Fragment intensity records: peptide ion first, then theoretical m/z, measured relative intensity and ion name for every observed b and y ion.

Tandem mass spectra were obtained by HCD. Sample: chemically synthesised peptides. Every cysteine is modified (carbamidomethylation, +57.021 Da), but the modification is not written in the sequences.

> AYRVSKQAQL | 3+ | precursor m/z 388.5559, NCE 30
(132.102 885)[y1+] (196.108 68)[b3++] (235.108 79)[b2+]
(353.206 182)[b6++] (391.209 443)[b3+] (417.235 999)[b7++]
(452.754 704)[b8++] (465.280 420)[y8++] (490.277 318)[b4+]
(516.783 136)[b9++] (546.812 159)[y9++] (577.309 454)[b5+]
(705.404 477)[b6+] (833.463 238)[b7+]

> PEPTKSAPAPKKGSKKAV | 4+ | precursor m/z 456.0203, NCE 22
(227.103 230)[b2+] (356.187 102)[b7++] (359.235 51)[y7++]
(370.905 154)[y11+++] (411.571 51)[b12+++] (423.594 26)[y13+++]
(471.808 102)[y9++] (532.326 999)[y16+++] (553.298 26)[b5+]
(555.853 359)[y11++] (575.340 77)[y17+++] (589.367 51)[y6+]
(591.372 51)[y12++] (634.888 102)[y13++] (698.935 26)[y14++]

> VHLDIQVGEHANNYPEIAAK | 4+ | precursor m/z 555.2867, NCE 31
(147.113 140)[y1+] (218.150 80)[y2+] (233.126 20)[b4++]
(237.135 340)[b2+] (289.187 130)[y3+] (314.687 220)[y6++]
(350.219 150)[b3+] (353.698 50)[b6++] (396.219 30)[y7++]
(402.271 140)[y4+] (465.246 220)[b4+] (496.264 20)[b9++]
(531.314 130)[y5+] (564.793 60)[b10++] (578.330 230)[b5+]
(600.312 90)[b11++] (614.309 60)[y11++] (628.366 999)[y6+]
(657.333 220)[b12++] (706.388 190)[b6+] (707.341 140)[y13++]
(714.355 689)[b13++] (756.876 150)[y14++] (791.430 30)[y7+]
(795.887 50)[b14++] (805.457 50)[b7+] (877.447 20)[y16++]
(991.521 20)[b9+] (1019.516 20)[y9+] (1090.553 30)[y10+]
(1128.580 10)[b10+]

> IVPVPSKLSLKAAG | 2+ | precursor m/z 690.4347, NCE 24
(213.160 100)[b2+] (310.213 30)[b3+] (409.281 30)[b4+]
(486.298 170)[y10++] (584.358 999)[y12++] (617.400 30)[b12++]
(633.893 40)[y13++] (652.919 30)[b13++] (971.588 150)[y10+]
(1167.710 120)[y12+]

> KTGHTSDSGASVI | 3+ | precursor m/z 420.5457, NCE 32
(132.102 999)[y1+] (230.150 10)[b2+] (231.170 80)[y2+]
(364.172 40)[b7++] (407.688 90)[b8++] (424.230 70)[b4+]
(436.199 390)[b9++] (471.717 400)[b10++] (515.233 210)[b11++]
(515.744 100)[y11++] (525.278 40)[b5+] (612.310 20)[b6+]
(727.337 70)[b7+] (814.369 50)[b8+] (871.390 100)[b9+]
(942.428 120)[b10+] (1029.460 100)[b11+] (1030.480 40)[y11+]